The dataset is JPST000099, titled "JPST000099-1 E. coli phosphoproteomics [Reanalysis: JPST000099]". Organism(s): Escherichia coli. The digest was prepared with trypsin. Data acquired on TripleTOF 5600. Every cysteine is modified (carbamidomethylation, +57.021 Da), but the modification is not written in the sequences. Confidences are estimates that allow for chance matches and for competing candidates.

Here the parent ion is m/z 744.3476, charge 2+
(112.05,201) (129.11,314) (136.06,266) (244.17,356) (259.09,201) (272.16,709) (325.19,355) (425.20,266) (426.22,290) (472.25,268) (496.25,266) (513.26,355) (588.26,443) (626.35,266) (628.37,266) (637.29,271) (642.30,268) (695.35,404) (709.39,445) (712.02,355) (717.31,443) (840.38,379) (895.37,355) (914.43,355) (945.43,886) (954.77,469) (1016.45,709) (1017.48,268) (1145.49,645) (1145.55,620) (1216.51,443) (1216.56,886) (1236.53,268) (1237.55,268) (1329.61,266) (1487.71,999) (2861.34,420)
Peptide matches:
1. SALAEAEVEYYDK (firm, 99%)
Chemical formula: C66H98N14O25
Precursor mass error: -1.4 ppm
Intensity explained: 30%
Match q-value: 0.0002
Protein match: Isoleucine--tRNA ligase (ileS, Q8XA49)
Protein positions: 193-205
Precursor neutral mass: 1486.681 Da
Residues the ladder does not order: S1-A2, A6-V8, Y11-K13
Matched peaks: 272.16 -> b3 | 1016.45 -> y8 | 1145.49 -> y9 | 588.26 -> y4 | 717.31 -> y5 | 1216.51 -> y10 | 244.17 -> a3 | 325.19 -> b4-H2O | 425.20 -> y3 | 1329.61 -> y11